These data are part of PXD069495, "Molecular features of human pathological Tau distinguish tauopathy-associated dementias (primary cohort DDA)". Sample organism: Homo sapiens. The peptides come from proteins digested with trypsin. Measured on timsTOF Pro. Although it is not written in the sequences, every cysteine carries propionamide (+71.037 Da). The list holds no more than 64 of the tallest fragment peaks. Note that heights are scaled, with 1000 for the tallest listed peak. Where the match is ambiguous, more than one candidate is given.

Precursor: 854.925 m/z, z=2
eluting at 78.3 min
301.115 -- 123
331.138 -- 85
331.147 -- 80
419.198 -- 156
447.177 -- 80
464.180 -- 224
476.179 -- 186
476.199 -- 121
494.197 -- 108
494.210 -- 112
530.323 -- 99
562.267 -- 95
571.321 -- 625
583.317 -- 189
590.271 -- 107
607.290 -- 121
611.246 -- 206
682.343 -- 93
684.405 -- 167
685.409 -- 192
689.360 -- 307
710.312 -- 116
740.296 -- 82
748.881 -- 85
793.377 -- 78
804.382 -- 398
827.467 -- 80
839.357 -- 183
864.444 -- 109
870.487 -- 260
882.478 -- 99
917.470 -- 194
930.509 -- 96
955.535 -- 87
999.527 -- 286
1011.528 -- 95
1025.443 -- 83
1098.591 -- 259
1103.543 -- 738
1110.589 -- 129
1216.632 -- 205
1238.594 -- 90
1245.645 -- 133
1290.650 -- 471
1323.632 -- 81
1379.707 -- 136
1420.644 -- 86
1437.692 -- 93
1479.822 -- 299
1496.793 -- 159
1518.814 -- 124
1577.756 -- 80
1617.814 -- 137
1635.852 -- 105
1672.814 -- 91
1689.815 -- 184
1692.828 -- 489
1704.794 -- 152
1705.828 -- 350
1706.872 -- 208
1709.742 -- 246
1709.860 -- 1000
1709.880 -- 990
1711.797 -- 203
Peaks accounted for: 1290.650 [y11], 419.198 [b4], 864.444 [y7], 1437.692 [b13], 1420.644 [b13-NH3], 1323.632 [b12], 1577.756 [y14-H2O]
What it could be:
#1 LTGM[+15.9949]PDLTLSFMNPR: 0.90
Mods: oxidation on M4
Cleavages seen: 4 of 14
Source protein: AP-3 complex subunit mu-2 (AP3M2, P53677)
Protein positions: 212-226
Organism: Homo sapiens
Neutral mass: 1707.835 Da
Order not shown by the fragments: L1-M4, P5-T8, L9-M12, P14-R15